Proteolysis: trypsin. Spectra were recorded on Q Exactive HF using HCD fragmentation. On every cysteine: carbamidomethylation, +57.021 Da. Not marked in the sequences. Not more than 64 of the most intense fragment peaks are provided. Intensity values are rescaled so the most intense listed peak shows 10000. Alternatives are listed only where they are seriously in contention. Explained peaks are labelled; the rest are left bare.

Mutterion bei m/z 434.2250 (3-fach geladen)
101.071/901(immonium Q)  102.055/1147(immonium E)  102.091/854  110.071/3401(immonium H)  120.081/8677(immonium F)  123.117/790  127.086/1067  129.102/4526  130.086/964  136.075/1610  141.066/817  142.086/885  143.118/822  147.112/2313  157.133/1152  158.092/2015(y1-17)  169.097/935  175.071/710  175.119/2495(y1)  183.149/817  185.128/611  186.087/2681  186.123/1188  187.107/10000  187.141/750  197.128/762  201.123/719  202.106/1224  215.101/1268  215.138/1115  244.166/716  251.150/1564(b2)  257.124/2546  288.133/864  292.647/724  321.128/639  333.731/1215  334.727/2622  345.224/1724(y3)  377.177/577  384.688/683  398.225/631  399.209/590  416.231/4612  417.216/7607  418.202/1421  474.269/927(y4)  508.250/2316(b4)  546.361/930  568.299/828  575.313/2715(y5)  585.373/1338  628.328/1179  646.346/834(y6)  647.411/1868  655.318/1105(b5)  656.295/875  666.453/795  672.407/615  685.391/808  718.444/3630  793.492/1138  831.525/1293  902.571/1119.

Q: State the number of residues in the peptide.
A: It contains 11 residues.

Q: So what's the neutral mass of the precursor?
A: Neutral mass: 1299.653 Da; formula: (m/z − 1.00728) × 3.

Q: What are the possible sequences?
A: HLEQFATEGLR
P(correct): 0.99

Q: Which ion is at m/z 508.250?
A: m/z: 508.250 | Ion: b4 | Description: the first 4 residues (HLEQ), charge 1+

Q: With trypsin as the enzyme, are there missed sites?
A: It has none.

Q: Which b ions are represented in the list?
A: b2, b4 and b5.

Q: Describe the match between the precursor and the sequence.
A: Compared with the calculated m/z (434.2263), the error amounts to -3.1 ppm.